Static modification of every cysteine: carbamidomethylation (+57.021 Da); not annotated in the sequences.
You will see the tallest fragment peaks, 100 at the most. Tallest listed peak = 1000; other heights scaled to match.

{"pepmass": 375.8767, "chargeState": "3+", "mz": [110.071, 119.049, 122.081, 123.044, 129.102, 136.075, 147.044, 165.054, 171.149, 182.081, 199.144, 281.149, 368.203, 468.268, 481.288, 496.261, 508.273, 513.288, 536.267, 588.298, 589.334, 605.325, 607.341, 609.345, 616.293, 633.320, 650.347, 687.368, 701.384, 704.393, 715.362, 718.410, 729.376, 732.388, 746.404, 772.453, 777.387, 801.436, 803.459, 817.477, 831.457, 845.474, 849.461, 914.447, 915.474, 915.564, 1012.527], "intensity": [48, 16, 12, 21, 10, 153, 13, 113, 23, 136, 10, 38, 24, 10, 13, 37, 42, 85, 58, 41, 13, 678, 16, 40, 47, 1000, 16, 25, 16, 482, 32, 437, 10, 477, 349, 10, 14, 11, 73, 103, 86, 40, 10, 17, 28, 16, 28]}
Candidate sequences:
  LPNRQHVVY (confidence 0.99)
Formula: C51H80N16O13
Monoisotopic mass: 1124.6091 Da
Share of listed intensity explained: 29%
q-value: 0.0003
Protein: Extracellular matrix protein 1 (ECM1, Q16610)
Residues: 182-190
Neutral mass: 1124.608 Da
Stretches of unproven order: none
Fragment assignments: {"718.410": "a6", "746.404": "b6", "136.075": "imm Y", "182.081": "y1", "817.477": "a7", "110.071": "imm H", "845.474": "b7", "609.345": "b5", "281.149": "y2", "915.474": "y7", "1012.527": "y8", "481.288": "b4", "801.436": "y6", "729.376": "b6-NH3"}

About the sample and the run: Sample details: organism: Homo sapiens infected with Mycobacterium bovis BCG; strain: THP-1; material: macrophage-like cells (PMA-differentiated); treatment: infection with BCG-GFP; extract: HLA class I-bound peptides (W6/32 immunoprecipitation); fraction: pooled odd HPLC fractions. The samples were not digested with a protease. The data come from Orbitrap Fusion Lumos.